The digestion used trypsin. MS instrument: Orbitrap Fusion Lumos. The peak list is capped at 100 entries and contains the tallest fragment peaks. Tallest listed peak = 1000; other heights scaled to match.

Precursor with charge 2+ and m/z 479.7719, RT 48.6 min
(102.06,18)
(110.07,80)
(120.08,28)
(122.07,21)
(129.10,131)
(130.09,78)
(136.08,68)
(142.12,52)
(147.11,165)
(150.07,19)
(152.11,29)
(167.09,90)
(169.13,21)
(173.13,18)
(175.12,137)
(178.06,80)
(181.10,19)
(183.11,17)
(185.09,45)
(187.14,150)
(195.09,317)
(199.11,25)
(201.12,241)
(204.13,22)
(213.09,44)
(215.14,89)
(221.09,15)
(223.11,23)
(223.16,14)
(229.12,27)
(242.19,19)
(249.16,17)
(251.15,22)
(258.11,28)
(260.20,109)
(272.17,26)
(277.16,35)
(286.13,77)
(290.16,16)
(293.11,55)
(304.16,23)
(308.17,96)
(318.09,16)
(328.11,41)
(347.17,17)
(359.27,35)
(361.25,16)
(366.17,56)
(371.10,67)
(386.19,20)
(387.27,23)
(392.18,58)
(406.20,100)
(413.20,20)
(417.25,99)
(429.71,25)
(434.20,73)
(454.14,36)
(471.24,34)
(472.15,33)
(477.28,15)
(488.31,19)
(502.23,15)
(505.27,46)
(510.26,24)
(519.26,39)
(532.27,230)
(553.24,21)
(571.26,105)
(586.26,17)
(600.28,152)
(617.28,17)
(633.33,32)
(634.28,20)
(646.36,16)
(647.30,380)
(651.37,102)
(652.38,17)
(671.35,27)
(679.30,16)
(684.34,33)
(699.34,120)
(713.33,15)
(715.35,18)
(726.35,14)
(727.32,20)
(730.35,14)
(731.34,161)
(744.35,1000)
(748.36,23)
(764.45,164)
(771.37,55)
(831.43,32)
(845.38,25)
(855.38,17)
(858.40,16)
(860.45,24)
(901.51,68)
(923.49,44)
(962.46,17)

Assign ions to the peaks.
102.06 = immonium E; 110.07 = immonium H; 129.10 = y1-H2O; 130.09 = y1-NH3; 136.08 = immonium Y; 147.11 = y1; 167.09 = a2; 195.09 = b2; 242.19 = y2-H2O; 260.20 = y2; 290.16 = b3-H2O; 308.17 = b3; 359.27 = y3; 392.18 = YEV internal; 406.20 = IYE internal; 471.24 = b4; 488.31 = y4; 505.27 = IYEV internal; 600.28 = b5; 651.37 = y5; 671.35 = a6; 699.34 = b6; 764.45 = y6; 901.51 = y7

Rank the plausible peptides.
GHIYEVLK (confident)
Probable co-eluting peptide: LTPDDIER [z=2] - 175.12 = y1; 215.14 = b2; 304.16 = y2; 417.25 = y3; 532.27 = y4; 647.30 = y5; 744.35 = y6